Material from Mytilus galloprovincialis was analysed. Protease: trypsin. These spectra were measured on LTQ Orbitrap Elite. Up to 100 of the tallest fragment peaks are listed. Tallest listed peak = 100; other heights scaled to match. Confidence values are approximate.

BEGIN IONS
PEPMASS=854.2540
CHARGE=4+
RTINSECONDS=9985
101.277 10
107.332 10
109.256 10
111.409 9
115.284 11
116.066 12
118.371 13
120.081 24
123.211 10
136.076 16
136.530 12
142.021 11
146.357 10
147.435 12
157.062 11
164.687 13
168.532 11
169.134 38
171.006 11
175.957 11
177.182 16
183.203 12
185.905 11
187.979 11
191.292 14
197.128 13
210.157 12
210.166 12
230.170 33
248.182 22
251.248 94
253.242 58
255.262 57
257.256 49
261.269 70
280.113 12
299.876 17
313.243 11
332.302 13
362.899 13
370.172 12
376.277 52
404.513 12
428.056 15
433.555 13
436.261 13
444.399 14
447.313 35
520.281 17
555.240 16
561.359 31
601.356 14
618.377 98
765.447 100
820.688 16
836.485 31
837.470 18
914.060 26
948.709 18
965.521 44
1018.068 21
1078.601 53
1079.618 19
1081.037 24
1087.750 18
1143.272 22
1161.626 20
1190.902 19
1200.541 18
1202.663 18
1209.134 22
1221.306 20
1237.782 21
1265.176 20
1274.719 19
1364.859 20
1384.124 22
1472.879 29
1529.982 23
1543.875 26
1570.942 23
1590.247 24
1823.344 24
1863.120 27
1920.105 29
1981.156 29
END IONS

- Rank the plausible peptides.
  {"[TMT6plex]-K[TMT6plex]K[TMT6plex]GNLEDQIIQANPVLEAFGNAK[TMT6plex]": 0.99}

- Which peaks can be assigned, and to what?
  120.081 → F immonium
230.170 → tag ion
376.277 → y_1
447.313 → y_2
561.359 → y_3
601.356 → y_4-NH3
618.377 → y_4
765.447 → y_5
836.485 → y_6
914.060 → b_10^2
965.521 → y_7
1078.601 → y_8
1274.719 → y_10
1472.879 → b_7

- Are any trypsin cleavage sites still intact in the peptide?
  Cleavage did not occur after K1 and K2; the total is 2.

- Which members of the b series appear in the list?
  b7 and b10.